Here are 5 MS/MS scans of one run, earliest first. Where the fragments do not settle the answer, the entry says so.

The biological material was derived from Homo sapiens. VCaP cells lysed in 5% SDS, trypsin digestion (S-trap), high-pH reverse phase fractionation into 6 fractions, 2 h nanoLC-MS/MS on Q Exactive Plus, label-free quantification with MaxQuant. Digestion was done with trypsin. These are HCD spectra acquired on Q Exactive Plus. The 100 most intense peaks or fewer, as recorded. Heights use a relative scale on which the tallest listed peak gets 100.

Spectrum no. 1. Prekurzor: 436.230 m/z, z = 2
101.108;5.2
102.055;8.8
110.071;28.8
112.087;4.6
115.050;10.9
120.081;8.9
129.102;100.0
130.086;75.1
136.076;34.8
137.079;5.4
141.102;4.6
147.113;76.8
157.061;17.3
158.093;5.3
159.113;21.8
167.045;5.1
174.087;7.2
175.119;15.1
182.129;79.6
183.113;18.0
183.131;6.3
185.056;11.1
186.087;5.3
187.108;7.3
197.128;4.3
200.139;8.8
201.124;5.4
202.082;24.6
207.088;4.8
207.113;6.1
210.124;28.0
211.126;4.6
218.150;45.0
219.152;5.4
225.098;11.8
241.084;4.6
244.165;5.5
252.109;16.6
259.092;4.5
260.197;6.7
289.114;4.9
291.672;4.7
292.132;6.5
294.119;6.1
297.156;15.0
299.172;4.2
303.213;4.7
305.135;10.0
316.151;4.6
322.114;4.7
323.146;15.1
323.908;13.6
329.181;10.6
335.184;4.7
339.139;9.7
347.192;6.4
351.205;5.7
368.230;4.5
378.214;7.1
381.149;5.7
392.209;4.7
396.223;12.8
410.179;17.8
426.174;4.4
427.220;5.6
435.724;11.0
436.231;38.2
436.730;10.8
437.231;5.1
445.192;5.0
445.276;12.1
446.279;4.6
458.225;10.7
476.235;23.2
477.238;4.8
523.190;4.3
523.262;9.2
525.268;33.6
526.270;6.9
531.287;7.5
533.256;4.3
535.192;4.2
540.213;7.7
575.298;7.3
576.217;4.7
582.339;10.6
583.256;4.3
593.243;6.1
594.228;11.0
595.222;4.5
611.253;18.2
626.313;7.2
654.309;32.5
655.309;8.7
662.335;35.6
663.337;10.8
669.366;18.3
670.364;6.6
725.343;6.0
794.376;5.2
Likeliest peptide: QVS[-18.0106]VEEAK
ID confidence: 0.30
Matched peaks:
129.102: y1-H2O
147.113: y1
130.086: y1-NH3
218.150: y2
436.231: parent^2+
525.268: b5
654.309: b6
210.124: b2-H2O
476.235: y4
297.156: b3
396.223: b4
436.730: parent^2+ 13C
458.225: y4-H2O
329.181: y3-H2O
200.139: a2
102.055: E immonium
655.309: b6 13C
575.298: y5
626.313: y6-H2O
378.214: b4-H2O
526.270: b5 13C
347.192: y3
725.343: b7
427.220: parent-H2O^2+
219.152: y2 13C
201.124: y2-NH3
101.108: K immonium
437.231: parent^2+ 13C2
477.238: y4 13C
211.126: b2-H2O 13C
368.230: a4

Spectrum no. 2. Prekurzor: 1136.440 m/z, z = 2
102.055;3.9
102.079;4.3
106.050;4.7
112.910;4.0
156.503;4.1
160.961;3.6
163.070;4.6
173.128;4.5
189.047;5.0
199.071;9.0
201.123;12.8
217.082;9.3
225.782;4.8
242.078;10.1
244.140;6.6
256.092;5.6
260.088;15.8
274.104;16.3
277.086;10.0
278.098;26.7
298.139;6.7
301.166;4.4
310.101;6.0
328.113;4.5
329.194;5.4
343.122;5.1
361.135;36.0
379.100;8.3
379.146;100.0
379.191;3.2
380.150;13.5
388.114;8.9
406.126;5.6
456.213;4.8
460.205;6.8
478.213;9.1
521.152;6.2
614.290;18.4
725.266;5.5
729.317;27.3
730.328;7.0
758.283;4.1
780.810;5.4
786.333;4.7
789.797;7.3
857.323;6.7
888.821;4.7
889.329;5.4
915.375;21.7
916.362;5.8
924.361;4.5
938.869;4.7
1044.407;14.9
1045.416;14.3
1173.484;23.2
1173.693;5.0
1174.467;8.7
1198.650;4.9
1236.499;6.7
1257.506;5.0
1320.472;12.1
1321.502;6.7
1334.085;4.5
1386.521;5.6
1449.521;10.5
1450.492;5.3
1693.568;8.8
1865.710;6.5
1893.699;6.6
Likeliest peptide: RSGPTDDGEEEM[+15.9949]EEDTVTN[+0.9840]GS
ID confidence: 0.98
Matched peaks:
379.146: y4
361.135: y4-H2O
729.317: b7
278.098: y3
1173.484: b11
915.375: b9
614.290: b6
274.104: int(TN[+0.9840]G)
260.088: y3-H2O
1044.407: b10
1045.416: b10 13C
380.150: y4 13C
201.123: int(TV)
1449.521: b13
277.086: int(EM[+15.9949])
217.082: int(TD)
478.213: y5
199.071: int(TD-H2O)
388.114: int(EEM[+15.9949]-H2O)
789.797: b14^2+
460.205: y5-H2O
244.140: b2
1893.699: b17
521.152: int(M[+15.9949]EED)
256.092: int(TN[+0.9840]G-H2O)
406.126: int(EEM[+15.9949])
725.266: b13^2+
889.329: b16-H2O^2+ 13C
106.050: y1
888.821: b16-H2O^2+
938.869: b17-NH3^2+
786.333: b8
163.070: y2
173.128: int(TV-CO)
301.166: b3
102.055: E immonium

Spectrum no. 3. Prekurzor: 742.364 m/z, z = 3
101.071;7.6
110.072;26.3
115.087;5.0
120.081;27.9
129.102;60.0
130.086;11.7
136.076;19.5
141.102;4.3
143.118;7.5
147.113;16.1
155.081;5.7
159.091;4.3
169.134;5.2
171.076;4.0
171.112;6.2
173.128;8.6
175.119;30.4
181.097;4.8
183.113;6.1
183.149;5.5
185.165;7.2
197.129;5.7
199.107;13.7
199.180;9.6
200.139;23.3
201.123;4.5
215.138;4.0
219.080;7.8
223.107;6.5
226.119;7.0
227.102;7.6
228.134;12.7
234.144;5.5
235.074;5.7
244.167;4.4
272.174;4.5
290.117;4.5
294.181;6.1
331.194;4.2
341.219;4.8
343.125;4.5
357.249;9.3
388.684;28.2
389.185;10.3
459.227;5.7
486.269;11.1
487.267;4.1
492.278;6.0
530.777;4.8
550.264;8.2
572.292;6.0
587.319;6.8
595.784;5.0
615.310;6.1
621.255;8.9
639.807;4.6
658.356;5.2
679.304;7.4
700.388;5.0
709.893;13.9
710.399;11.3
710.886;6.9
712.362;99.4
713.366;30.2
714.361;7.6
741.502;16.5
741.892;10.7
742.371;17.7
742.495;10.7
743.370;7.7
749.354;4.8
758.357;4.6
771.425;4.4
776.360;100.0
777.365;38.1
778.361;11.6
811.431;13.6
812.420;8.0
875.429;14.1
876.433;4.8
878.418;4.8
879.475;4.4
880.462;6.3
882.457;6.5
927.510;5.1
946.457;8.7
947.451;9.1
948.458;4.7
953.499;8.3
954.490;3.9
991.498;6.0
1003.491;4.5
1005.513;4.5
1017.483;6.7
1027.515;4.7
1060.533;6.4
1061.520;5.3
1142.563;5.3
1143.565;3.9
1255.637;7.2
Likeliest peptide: VLQGGEQEIQFEDFTNTLR isolated at M+1
ID confidence: 0.20
Also possible: VLQGGEQEIQ[+0.9840]FEDFTNTLR, probability 0.10
Matched peaks for the first candidate:
712.362: b7
175.119: y1
713.366: b7 13C
120.081: F immonium
486.269: y4-NH3
101.071: Q immonium
185.165: a2
587.319: y5-NH3
341.219: b3
954.490: b9

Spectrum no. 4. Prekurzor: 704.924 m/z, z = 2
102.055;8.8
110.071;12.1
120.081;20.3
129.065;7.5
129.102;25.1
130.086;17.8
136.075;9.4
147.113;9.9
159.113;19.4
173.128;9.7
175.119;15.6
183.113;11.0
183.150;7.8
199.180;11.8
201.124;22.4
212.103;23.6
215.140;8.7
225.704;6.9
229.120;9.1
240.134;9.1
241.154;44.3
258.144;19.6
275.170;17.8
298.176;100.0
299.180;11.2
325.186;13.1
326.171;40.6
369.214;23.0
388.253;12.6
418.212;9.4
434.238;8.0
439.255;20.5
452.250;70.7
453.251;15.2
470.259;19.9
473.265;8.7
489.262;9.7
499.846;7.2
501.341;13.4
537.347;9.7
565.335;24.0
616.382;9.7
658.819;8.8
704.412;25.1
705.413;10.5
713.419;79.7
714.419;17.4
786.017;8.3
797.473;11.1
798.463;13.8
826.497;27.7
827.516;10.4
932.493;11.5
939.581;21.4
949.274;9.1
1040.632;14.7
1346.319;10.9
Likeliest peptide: [+27.9949]-VLGATLLPDLIQK
ID confidence: 0.90
Matched peaks:
298.176: b3
713.419: y6
452.250: b5-H2O
241.154: b2
326.171: int(LPD)
826.497: y7
129.102: y1-H2O
565.335: b6-H2O
369.214: b4
201.124: int(DL-CO)
939.581: y8
439.255: int(LLPD)
470.259: b5
258.144: y2-NH3
130.086: y1-NH3
275.170: y2
714.419: y6 13C
453.251: b5-H2O 13C
1040.632: y9
501.341: y4
388.253: y3
299.180: b3 13C
147.113: y1
229.120: int(DL)
215.140: int(TL)
129.065: int(GA)

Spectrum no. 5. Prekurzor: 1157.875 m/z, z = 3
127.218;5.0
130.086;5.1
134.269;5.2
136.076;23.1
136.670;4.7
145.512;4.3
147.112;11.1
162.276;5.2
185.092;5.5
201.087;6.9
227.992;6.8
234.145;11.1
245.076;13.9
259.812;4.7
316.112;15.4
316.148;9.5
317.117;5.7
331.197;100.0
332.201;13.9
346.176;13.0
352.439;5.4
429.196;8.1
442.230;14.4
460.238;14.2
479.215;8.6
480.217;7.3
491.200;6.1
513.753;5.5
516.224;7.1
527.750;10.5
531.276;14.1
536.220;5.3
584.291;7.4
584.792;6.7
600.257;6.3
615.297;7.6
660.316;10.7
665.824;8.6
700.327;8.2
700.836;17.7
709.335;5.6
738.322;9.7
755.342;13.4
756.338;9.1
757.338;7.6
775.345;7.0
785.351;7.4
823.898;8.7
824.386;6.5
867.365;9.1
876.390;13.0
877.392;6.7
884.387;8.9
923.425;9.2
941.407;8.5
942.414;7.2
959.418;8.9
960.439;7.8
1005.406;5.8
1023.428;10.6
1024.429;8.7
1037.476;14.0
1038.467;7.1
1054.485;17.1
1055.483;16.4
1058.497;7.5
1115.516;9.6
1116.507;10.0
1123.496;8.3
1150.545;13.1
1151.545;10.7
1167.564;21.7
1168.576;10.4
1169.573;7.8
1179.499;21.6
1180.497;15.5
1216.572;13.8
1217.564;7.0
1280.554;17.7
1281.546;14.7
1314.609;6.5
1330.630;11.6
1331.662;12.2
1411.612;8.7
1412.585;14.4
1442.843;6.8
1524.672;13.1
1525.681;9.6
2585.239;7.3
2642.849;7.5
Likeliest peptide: QENHFVEGLLYSLDEAVIMTGVM[+15.9949]TDEAEPSK isolated at M+3
ID confidence: 0.99
Matched peaks:
331.197: y3
136.076: Y immonium
1167.564: b10
1179.499: y11
1280.554: y12
700.836: b12-NH3^2+
1054.485: b9
1055.483: b9 13C
1180.497: y11 13C
316.112: int(DEA)
1281.546: y12 13C
442.230: y4-H2O
460.238: y4
531.276: y5
1037.476: b9-NH3
245.076: int(DE)
332.201: y3 13C
755.342: b6
1524.672: y14
1150.545: b10-NH3
346.176: int(IMT)
876.390: y8
1330.630: b11
147.112: y1
234.145: y2
1151.545: b10-NH3 13C
660.316: y6
1023.428: y9
527.750: b9^2+
1168.576: b10 13C
738.322: b6-NH3
1525.681: y14 13C
1115.516: y11-CH4SO
316.148: int(SLD)
923.425: b16^2+
867.365: b7-NH3
884.387: b7
1024.429: y9 13C
1411.612: y13
665.824: b11^2+
941.407: b8
700.327: b12-H2O^2+
429.196: int(LDEA)
1169.573: b10 13C2
1058.497: y10-CH4SO
584.291: b10^2+
2585.239: y24
942.414: b8 13C
775.345: y7
201.087: int(EA)
877.392: y8 13C
584.792: b10^2+ 13C
491.200: b4-H2O
1005.406: y9-H2O
317.117: int(DEA) 13C
709.335: b12^2+
185.092: int(PS)
130.086: y1-NH3